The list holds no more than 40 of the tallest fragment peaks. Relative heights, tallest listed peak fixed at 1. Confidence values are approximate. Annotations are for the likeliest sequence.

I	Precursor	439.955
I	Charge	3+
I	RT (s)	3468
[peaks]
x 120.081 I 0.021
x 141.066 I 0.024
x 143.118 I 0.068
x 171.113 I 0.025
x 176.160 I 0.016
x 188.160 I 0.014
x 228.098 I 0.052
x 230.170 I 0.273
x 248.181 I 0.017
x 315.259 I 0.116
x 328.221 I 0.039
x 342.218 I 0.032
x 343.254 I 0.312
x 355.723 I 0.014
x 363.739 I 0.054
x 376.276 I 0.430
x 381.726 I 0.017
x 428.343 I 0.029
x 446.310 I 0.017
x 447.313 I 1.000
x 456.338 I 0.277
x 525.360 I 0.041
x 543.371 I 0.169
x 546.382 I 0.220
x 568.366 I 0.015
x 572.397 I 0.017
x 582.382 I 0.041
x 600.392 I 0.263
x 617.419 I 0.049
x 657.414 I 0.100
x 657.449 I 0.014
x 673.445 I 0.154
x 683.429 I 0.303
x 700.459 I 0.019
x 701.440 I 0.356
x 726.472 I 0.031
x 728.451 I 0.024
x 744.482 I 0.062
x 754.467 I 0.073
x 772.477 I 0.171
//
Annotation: 143.118 is int(AV-28), 171.113 is int(AV), 230.170 is whole tag, 315.259 is a1, 343.254 is b1, 376.276 is y1, 428.343 is a2, 447.313 is y2, 456.338 is b2, 525.360 is b3-18, 543.371 is b3, 546.382 is y3, 572.397 is a4, 582.382 is b4-18, 600.392 is b4, 617.419 is y4, 673.445 is a5, 683.429 is b5-18, 700.459 is y5-18, 701.440 is b5, 744.482 is a6, 754.467 is b6-18, 772.477 is b6
Putative peptide: [+229.1629]-IISGTAVAK[+229.1629]
ID confidence: 0.99
Other possibilities: none
Backbone bonds with an ion: 8 of 8; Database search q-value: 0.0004; Order not shown by the fragments: none

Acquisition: Taxonomy: Drosophila melanogaster. The sample: run type: fraction series; strain: w1118; material: thorax (skeletal muscle), male; mixed conditions: age 1 week and 8 weeks; fraction: 8. The proteins were cleaved with trypsin. The instrument was Orbitrap Fusion, and the fragmentation method was HCD.